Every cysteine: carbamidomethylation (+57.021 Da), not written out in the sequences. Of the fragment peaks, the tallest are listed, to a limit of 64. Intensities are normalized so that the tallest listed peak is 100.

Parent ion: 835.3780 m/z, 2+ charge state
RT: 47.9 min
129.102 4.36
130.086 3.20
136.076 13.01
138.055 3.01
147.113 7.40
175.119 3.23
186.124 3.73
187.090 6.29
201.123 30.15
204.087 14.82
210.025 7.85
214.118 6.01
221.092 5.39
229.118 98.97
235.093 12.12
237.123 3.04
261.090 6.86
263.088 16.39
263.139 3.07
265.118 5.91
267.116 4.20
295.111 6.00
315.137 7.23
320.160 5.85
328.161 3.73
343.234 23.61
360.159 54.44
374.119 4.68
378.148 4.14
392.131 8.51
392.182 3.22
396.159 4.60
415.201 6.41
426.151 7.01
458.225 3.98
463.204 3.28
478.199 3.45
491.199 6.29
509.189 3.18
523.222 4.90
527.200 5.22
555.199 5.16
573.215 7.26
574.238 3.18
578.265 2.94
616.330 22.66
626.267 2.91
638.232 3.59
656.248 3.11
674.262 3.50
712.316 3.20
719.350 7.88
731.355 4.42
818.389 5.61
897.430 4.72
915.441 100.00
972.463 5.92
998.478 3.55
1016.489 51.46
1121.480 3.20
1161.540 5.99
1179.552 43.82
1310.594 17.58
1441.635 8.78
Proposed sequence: VEMMYTPSDGSEPVK [firm]
Modifications: none
Matched intensity: 82%
Bonds covered: 10 of 14
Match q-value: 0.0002
Protein match: Isocitrate dehydrogenase [NADP] (PLOB_00006511, A0ABN8NCH1)
Observed mass: 1668.741 Da
Residues whose order the peaks leave open: V1-E2, G10-E12, P13-V14
Explained peaks:
- 129.102: y1-18
- 130.086: y1-17
- 136.076: immonium Y
- 147.113: y1
- 201.123: a2
- 229.118: b2
- 235.093: int(MM-28)
- 237.123: int(YT-28)
- 261.090: int(EM)
- 263.088: int(MM)
- 265.118: int(YT)
- 267.116: int(MY-28)
- 295.111: int(MY)
- 343.234: y3
- 360.159: b3
- 374.119: int(EMM-18)
- 378.148: int(MYT-18)
- 392.131: int(EMM)
- 396.159: int(MYT)
- 426.151: int(MMY)
- 458.225: y9(2+)
- 463.204: a4
- 491.199: b4
- 527.200: int(MMYT)
- 573.215: int(PSDGSE)
- 616.330: y6
- 712.316: y13-18(2+)
- 731.355: y7
- 818.389: y8
- 897.430: y9-18
- 915.441: y9
- 998.478: y10-18
- 1016.489: y10
- 1161.540: y11-18
- 1179.552: y11
- 1310.594: y12
- 1441.635: y13

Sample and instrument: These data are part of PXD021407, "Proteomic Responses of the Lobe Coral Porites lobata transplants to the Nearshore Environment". Sampled organism(s): Porites lobata. Sample details: material: coral fragment; extract: host S9 post-mitochondrial protein fraction, tryptic digest. Digested with trypsin. Acquisition details: instrument Q Exactive, fragmentation HCD.